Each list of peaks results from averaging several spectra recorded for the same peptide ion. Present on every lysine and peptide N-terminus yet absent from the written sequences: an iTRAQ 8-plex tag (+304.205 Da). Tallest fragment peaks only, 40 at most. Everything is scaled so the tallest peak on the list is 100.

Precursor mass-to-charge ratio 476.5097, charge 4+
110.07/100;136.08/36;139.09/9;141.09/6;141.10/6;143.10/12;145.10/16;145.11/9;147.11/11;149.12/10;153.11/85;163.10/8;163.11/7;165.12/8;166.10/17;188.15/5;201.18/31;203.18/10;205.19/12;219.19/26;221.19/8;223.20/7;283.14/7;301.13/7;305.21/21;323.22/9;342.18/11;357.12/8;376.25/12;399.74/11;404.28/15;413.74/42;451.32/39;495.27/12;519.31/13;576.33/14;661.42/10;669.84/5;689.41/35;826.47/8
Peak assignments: 110.07: H immonium, 413.74: b5++, 451.32: y1+, 136.08: Y immonium, 689.41: b4+, 305.21: intact tag, 404.28: b1+, 576.33: b3+, 519.31: b2+, 495.27: b6++, 661.42: a4+, 826.47: b5+, 301.13: internal HY, 669.84: b9++
Interpretation: VDGLHYFSDNK
How sure: 0.99
Mods: only the fixed ones
Molecular formula: C72[13C]14H131N21[15N]2O25
Backbone bonds with an ion: 8 of 10
Source protein: Outer membrane porin C (ompC, P06996)
Residues: 38-48
Residues whose order the peaks leave open: F7-D9

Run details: organism=Escherichia coli. Fragmentation | HCD.